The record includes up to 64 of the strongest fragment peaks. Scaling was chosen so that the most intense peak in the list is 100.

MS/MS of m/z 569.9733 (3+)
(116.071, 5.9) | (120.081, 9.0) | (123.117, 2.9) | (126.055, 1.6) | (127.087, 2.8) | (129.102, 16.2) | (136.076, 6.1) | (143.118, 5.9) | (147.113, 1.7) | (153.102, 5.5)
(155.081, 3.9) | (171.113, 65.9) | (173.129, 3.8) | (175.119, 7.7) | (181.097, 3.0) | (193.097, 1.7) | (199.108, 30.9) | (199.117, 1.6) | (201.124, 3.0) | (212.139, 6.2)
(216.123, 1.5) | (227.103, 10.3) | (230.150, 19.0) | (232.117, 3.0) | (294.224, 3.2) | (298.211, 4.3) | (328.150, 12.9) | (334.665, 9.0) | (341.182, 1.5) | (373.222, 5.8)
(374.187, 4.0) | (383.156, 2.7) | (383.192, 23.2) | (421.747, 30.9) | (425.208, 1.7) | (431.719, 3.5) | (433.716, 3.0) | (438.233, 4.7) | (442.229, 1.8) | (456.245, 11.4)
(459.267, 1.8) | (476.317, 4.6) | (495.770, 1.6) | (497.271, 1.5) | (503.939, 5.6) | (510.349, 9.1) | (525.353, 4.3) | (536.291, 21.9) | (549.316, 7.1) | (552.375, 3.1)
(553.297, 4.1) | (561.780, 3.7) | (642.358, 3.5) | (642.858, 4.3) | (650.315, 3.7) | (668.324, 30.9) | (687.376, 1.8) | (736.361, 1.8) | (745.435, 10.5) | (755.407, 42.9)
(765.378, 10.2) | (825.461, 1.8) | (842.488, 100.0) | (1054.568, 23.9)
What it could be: {"TPPETKPDPPVNFLR": 0.99}
Modifications: none; Formula: C78H122N20O23; Mass error: -0.6 ppm; Bond coverage: 8 of 14; Protein's organism: Homo sapiens; Observed mass: 1706.898 Da
Peak assignments: Imm-F 120.08, a2 171.11, y1 175.12, b2-H2O 181.10, b2 199.11, int TK-H2O 212.14, int PE 227.10, int TK 230.15, int PET 328.15, int KPD 341.18, y6 2+ 373.22, y7 2+ 421.75, b8 2+ 433.72, int KPDP 438.23, int TKPD 442.23, int PETK 456.25, y13 3+ 503.94, y14 3+ 536.29, y4 549.32, int PPETK 553.30, y11 2+ 642.36, y11 2+ iso1 642.86, int PETKPD 668.32, y6 745.44, y13 2+ 755.41, y7-NH3 825.46, y7 842.49, y9 1054.57

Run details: Organism(s): Homo sapiens. Digest: trypsin. MS2 fragmentation method: HCD.